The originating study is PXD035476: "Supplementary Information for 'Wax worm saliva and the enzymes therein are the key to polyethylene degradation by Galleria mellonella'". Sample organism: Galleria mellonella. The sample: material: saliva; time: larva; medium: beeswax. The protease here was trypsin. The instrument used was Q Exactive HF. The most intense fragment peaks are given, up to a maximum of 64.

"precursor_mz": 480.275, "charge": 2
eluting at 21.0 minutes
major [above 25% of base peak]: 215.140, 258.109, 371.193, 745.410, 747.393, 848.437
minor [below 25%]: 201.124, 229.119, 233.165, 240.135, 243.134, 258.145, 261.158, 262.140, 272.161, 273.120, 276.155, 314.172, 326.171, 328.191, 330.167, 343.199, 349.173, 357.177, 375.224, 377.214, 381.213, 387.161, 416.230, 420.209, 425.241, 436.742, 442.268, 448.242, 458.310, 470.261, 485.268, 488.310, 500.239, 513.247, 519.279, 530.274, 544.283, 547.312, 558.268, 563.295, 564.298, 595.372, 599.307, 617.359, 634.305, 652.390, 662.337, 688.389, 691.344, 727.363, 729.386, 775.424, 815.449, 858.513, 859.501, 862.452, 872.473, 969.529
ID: TLGAELVEK
ID confidence: secure, 99%
Other candidates: nothing close
Elemental formula: C42H74N10O15; Calculated mass: 958.5335 Da; Share of listed intensity explained: 38%; Bond coverage: 6 of 8; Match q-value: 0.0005; Organism: Galleria mellonella
Peak labels:
ion	m/z
y7	745.410
LGAE internal	371.193
b2	215.140
GAE internal	258.109
y3	375.224
y2	276.155
y2-H2O	258.145
y4	488.310
b4	343.199
y6	688.389
AEL internal	314.172
b3	272.161
Likely co-fragmented peptide: VSIDVVSDK, 2+, precursor 481.26. Ions: y2 262.140, y3 349.173, y4 448.242, y5 547.312, y6 662.337, y7 775.424, y8 862.452